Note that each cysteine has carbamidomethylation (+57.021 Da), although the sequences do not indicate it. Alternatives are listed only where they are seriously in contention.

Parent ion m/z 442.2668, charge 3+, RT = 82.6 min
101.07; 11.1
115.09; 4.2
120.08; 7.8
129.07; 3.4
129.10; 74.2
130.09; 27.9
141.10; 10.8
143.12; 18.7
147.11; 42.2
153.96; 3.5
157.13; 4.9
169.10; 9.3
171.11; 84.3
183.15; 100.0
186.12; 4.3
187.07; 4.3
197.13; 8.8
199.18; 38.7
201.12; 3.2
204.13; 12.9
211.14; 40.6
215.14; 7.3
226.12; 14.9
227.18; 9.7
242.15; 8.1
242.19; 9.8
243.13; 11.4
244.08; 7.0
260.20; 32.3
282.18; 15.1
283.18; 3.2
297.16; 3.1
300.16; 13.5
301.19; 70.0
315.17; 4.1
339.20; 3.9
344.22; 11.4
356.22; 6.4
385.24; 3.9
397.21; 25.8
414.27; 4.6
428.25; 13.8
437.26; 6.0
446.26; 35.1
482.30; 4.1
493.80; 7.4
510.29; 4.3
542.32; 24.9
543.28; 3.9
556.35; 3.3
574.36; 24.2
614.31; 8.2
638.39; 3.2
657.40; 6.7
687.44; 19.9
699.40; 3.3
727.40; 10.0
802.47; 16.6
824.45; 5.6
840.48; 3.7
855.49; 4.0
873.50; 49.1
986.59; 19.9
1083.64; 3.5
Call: LGAPLADIKGELK (confident)
Precursor error: +1.8 ppm
Cleavages seen: 10 of 12
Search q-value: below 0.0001
Taxon: Mus musculus
Residues the ladder does not order: L1-G2, G10-E11
Peaks accounted for:
183.15  internal PL-CO
171.11  b(2)+
129.10  y(1)-H2O+
873.50  y(8)+
147.11  y(1)+
211.14  internal PL
446.26  y(4)+
260.20  y(2)+
130.09  y(1)-NH3+
397.21  internal PLAD
542.32  y(10)++
574.36  y(5)+
986.59  y(9)+
687.44  y(6)+
143.12  a(2)+
802.47  y(7)+
282.18  internal APL
226.12  internal GAP
428.25  y(4)-H2O+
300.16  internal LAD
344.22  y(6)++
243.13  internal EL
101.07  internal GA-CO
141.10  internal AP-CO
242.19  y(2)-H2O+
169.10  internal AP
242.15  b(3)+
493.80  y(9)++
215.14  internal EL-CO
437.26  y(8)++
510.29  internal PLADI
186.12  internal KG
187.07  internal AD
315.17  internal KGE
855.49  y(8)-H2O+
339.20  b(4)+
1083.64  y(10)+
129.07  internal GA
556.35  y(5)-H2O+
638.39  internal PLADIK
297.16  internal KGE-H2O

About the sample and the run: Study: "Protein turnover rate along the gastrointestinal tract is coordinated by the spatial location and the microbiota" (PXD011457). The sample was taken from Mus musculus. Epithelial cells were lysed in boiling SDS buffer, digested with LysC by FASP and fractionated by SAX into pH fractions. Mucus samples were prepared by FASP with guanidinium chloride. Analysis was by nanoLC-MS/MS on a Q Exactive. These are HCD spectra.